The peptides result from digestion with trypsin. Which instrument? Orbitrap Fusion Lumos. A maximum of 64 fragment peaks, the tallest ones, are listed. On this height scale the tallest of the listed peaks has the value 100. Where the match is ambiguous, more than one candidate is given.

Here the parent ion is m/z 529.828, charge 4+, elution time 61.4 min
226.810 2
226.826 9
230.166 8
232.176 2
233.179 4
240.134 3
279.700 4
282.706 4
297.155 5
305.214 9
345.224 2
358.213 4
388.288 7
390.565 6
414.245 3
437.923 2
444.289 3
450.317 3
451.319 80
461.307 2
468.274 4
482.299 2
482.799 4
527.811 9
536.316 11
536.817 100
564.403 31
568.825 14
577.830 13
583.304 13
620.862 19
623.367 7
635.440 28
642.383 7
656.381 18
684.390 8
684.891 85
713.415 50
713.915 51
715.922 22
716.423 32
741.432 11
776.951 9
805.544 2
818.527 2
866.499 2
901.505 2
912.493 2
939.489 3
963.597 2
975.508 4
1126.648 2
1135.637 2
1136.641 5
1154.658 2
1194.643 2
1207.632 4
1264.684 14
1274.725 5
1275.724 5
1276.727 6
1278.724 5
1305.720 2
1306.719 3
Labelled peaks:
451.319 → y_1 +K[TMTpro]
564.403 → y_2 +I
282.706 → y_2^2+
635.440 → y_3 +A
805.544 → y_5 +GI
468.274 → b_1 +[TMTpro]-Y
583.304 → b_2 +N[Deamidated]
536.817 → b_4^2+ +GK[TMTpro]
620.862 → b_6^2+ +PA
656.381 → b_7^2+ +A
684.891 → b_8^2+ +G
741.432 → b_9^2+ +I
776.951 → b_10^2+ +A
527.811 → b_4-H2O^2+
240.134 → internal PAA
297.155 → internal PAAG
305.214 → intact tag
Putative peptide: [TMTpro]-YN[Deamidated]GK[TMTpro]PAAGIAIK[TMTpro], probability 99%
Mods: a TMTpro tag on the N-terminus, deamidation on N2, a TMTpro tag on K4 and a TMTpro tag on K12 | Intensity explained: 55% | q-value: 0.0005 | Observed mass: 2115.283 Da | Residues whose order the peaks leave open: G3-K4, P5-A6